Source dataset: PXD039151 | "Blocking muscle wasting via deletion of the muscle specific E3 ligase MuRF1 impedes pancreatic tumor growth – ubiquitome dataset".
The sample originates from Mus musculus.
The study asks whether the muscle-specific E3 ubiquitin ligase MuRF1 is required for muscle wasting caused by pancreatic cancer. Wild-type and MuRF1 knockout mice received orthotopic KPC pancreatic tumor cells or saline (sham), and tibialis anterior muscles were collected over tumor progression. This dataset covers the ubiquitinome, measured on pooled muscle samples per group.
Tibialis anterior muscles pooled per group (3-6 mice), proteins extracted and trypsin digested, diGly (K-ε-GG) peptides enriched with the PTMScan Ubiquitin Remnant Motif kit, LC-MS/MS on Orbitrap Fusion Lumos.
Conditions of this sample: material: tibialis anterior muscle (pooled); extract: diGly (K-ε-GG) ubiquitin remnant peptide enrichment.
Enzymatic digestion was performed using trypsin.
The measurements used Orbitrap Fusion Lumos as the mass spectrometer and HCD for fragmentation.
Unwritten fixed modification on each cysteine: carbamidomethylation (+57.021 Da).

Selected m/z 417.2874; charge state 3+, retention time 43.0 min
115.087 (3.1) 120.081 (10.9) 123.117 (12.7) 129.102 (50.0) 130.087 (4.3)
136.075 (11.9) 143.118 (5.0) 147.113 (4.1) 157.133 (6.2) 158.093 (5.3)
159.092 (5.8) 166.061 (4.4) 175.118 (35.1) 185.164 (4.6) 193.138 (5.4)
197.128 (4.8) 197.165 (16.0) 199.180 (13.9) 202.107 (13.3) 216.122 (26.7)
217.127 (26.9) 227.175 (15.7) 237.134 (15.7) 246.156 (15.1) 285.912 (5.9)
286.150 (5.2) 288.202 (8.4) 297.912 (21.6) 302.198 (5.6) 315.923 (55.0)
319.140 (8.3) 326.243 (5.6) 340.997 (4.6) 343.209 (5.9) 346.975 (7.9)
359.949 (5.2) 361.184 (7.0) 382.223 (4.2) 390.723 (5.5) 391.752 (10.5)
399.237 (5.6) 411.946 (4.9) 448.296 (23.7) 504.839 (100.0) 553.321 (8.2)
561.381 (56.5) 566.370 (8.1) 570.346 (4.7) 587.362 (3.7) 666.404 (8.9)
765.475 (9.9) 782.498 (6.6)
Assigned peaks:
175.118	y1+ +R
246.156	y2+ +A
343.209	y3+ +P
570.346	y5+ +AR
782.498	y7+ +VI
391.752	y7++
448.296	y8++ +I
504.839	y9++ +L
561.381	y10++ +I
158.093	y1-NH3+
553.321	y5-NH3+
666.404	y6-NH3+
765.475	y7-NH3+
199.180	internal-IL-CO
227.175	internal-IL
326.243	internal-LIV
Plausible peptides:
1. KILIVIARPAR | 99%
Formula: C58H108N18O12 | Calculated mass: 1248.8394 Da | Precursor mass error: +0.8 ppm | Intensity explained: 45% | Cleavages seen: 8 of 10 | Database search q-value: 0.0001 | Protein's organism: Mus musculus | Observed mass: 1248.840 Da | Order taken from the database: V5-I6, A7-R8